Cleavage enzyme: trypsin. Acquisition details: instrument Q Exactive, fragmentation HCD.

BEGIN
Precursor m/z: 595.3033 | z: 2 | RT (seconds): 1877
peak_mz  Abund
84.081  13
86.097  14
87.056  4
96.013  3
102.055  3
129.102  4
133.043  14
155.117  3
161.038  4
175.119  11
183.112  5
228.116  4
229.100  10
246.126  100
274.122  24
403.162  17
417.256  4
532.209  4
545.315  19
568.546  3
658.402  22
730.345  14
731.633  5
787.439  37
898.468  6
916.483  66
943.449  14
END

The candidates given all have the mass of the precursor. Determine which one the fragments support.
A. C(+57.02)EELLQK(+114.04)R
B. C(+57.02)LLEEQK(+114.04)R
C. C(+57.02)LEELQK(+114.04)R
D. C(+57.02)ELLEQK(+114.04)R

Pick C, C(+57.02)LEELQK(+114.04)R. Per candidate, the matched b and y ions number 5 for A, 5 for B, 9 for C and 5 for D.

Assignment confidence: 0.99
Peak identities: y1 +R = 175.119, y2 +K(+114.04) = 417.256, y3 +Q = 545.315, y4 +L = 658.402, y5 +E = 787.439, y6 +E = 916.483, b2 +C(+57.02)L = 274.122, b3 +E = 403.162, b4 +E = 532.209, y6-H2O = 898.468, a1 = 133.043, a2 = 246.126, imm(L/I) = 86.097, imm(E) = 102.055